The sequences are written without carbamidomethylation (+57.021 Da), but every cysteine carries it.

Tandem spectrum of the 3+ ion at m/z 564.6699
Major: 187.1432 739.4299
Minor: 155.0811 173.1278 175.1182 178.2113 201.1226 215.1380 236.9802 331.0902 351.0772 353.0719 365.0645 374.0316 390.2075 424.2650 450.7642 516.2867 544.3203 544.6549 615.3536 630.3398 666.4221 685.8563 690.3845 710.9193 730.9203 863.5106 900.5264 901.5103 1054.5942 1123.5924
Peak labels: 155.0811 int(GP) | 173.1278 int(TV-CO) | 175.1182 y(1)+ | 187.1432 a(2)+ | 201.1226 int(TV) | 215.1380 b(2)+ | 424.2650 int(GPLR) | 450.7642 y(8)++ | 516.2867 y(4)+ | 615.3536 y(5)+ | 710.9193 y(13)++ | 730.9203 y(14)-NH3++ | 739.4299 y(14)++ | 863.5106 b(9)+ | 900.5264 y(8)+ | 1054.5942 y(10)+
First choice: TIGPLRPGALTVNLNR [near certain]
Mods: none | Chemical formula: C74H130N24O21 | Calculated mass: 1690.9842 Da | Precursor error: +2.1 ppm | Intensity explained: 80% | Bonds covered: 8 of 15 | Neutral mass: 1690.988 Da

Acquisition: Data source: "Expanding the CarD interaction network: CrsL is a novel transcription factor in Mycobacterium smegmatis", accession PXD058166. Organism of origin: Mycolicibacterium smegmatis. The sample: material: cells; genotype: ApeB-FLAG; treatment: anhydrotetracycline induction; dose: 10 ng/mL anhydrotetracycline; time: stationary phase (24 h); medium: Middlebrook 7H9 with 0.2% glycerol and 0.05% Tween 80; extract: anti-FLAG immunoprecipitation eluate. The peptides come from proteins digested with trypsin. Run on Orbitrap Fusion Lumos, fragmented with HCD.